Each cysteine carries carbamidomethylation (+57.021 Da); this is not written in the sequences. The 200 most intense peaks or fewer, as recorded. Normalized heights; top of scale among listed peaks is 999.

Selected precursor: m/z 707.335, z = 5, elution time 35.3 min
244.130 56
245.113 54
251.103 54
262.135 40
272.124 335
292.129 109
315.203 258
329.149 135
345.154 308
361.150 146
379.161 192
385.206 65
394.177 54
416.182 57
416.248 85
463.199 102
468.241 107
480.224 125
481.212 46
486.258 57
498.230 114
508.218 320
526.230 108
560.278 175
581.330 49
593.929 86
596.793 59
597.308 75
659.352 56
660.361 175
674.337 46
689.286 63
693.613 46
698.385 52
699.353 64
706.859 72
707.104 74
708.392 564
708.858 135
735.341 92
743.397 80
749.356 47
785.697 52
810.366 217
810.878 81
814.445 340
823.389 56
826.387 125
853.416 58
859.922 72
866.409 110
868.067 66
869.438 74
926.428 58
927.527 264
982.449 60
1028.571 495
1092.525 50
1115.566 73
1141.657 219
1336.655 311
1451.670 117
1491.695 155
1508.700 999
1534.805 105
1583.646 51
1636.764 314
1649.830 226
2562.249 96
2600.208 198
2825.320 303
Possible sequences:
1. VKPTELCAGHLIGGTDSCQGDSGGPLVCFEKDK - fairly confident, 90%
Molecular formula: C148H238N42O52S3
Matched peaks:
- 244.130: y2-18
- 245.113: y2-17
- 660.361: b12^2+
- 810.366: y15-17^2+
- 859.922: b17-18^2+
- 1336.655: y12
- 1451.670: y13
- 1508.700: y14
- 1534.805: b15
- 1636.764: y15
- 1649.830: b16

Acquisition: The protease used was trypsin. The mass spectrometer used for acquisition was Q Exactive Plus.